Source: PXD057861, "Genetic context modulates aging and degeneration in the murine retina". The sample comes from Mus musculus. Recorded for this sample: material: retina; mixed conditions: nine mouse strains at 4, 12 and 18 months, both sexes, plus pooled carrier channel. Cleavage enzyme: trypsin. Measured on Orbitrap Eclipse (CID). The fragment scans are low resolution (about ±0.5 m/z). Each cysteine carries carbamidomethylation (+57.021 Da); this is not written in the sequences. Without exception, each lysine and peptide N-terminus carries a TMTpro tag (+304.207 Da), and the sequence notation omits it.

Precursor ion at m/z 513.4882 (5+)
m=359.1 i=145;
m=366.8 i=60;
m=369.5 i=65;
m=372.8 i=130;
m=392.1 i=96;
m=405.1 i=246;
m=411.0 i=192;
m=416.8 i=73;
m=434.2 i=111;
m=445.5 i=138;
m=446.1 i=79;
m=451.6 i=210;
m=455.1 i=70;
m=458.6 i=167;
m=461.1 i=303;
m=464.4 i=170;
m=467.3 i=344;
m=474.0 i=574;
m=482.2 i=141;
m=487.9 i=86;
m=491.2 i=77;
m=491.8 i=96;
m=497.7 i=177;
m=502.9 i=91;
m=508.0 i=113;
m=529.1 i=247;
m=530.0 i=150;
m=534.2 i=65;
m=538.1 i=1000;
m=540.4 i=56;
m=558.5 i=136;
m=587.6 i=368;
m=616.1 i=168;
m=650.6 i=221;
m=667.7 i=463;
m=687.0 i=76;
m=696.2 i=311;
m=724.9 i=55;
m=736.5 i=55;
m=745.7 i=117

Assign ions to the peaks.
y7 2+ (538.1), y6 2+ (474.0), y9 2+ (667.7), y8 2+ (587.6), b6 2+ (696.2), b5 2+ (616.1), y7 3+ (359.1), y5 2+ or y9 3+ (445.5), b4 2+ (558.5), b7 2+ (745.7), b3 2+ (508.0), y8 3+ (392.1), b1 2+ (369.5), y10 2+ (724.9), b7-H2O 2+ (736.5)

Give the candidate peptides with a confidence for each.
1. KYNTDCVQGLTHSK 0.99

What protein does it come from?
Sodium/potassium-transporting ATPase subunit alpha-3 (Atp1a3, Q6PIC6), residues 44 to 57.